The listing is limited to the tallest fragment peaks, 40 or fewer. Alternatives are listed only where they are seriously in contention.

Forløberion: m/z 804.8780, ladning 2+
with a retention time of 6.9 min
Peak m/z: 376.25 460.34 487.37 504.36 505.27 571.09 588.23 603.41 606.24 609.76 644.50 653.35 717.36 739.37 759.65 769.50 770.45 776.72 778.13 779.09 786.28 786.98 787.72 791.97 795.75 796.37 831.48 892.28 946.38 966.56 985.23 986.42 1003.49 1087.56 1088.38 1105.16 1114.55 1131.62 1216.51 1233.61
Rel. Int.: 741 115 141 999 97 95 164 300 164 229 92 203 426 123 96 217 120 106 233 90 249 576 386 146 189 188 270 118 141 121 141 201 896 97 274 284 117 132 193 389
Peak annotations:
m/z 376.25: y1
m/z 504.36: y2
m/z 603.41: y3
m/z 717.36: y4
m/z 831.48: y5
m/z 946.38: y6
m/z 1003.49: y7
m/z 1131.62: y8
m/z 609.76: y9++
m/z 653.35: y10++
m/z 739.37: y12++
m/z 606.24: b6
m/z 778.13: b8
m/z 892.28: b9
m/z 1233.61: b12
m/z 487.37: y2-NH3
m/z 1114.55: y8-NH3
m/z 644.50: y10-H2O++
m/z 588.23: b6-H2O
m/z 1088.38: b11-NH3
m/z 1216.51: b12-NH3
m/z 795.75: precursor-H2O++
m/z 505.27: y2 13C
m/z 779.09: b8 13C
Possible identities:
1. MGDSSQGDNNVQK[TMT6plex]: almost certain, 99%
Monoisotopic mass: 1607.7412 Da
Intensity explained: 68%
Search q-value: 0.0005
Species: Mus musculus
Precursor neutral mass: 1607.741 Da
Residues whose order the peaks leave open: G2-D3

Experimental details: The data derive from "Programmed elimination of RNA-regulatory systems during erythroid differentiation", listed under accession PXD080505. Organisms in this study: Homo sapiens and Mus musculus. Sample details: material: sorted blood reticulocytes; method: TMT multiplexed, SPS-MS3 with FAIMS; fraction: BPRP fraction 04. Digestion was done with trypsin. Fragmentation was done with CID. Fragments were measured at unit resolution, so match them within 0.5 m/z.